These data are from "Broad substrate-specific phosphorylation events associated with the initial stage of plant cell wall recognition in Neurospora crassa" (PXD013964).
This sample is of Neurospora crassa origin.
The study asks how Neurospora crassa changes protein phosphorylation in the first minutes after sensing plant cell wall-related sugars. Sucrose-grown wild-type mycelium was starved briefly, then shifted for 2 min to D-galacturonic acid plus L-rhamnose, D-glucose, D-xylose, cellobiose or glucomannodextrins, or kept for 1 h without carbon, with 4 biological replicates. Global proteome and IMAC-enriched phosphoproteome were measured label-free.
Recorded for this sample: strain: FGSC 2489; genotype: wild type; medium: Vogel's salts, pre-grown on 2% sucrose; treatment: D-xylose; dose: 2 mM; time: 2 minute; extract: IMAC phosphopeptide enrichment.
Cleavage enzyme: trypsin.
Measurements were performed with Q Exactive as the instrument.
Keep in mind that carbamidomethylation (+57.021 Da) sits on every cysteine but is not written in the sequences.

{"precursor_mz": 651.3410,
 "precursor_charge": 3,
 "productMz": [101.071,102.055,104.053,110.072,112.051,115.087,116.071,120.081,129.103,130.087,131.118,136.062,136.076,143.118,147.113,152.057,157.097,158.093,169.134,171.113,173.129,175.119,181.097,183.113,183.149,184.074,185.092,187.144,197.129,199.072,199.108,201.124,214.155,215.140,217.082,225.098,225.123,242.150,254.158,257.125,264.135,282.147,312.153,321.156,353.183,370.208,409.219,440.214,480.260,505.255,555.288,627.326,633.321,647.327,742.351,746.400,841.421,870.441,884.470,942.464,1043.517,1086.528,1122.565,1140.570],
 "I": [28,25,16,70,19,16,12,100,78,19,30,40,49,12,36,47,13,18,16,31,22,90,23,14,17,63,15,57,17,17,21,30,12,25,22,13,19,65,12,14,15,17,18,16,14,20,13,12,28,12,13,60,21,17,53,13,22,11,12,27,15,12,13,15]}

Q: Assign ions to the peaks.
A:
mz,ion
175.119,y1 +R
409.219,y3 +AY
480.260,y4 +A
627.326,y5 +F
742.351,y6 +D
841.421,y7 +V
942.464,y8 +T
1043.517,y9 +T
1140.570,y10 +P
242.150,b2 +LQ
370.208,b3 +Q
158.093,y1-NH3
321.156,y2-NH3
1122.565,y10-H2O
225.123,b2-NH3
353.183,b3-NH3
214.155,a2
101.071,immonium Q
102.055,immonium E
120.081,immonium F
136.076,immonium Y

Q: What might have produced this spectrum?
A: LQQLSELPTTVDFAAYR (firm)

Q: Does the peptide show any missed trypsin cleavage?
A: No missed cleavages.

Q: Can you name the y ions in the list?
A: y1, y3, y4, y5, y6, y7, y8, y9 and y10.

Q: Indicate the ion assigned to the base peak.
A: Ion: immonium F. m/z: 120.081. Corresponds to the immonium ion of phenylalanine.

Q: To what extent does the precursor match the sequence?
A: Calculated m/z: 651.3423; error: -2.0 ppm.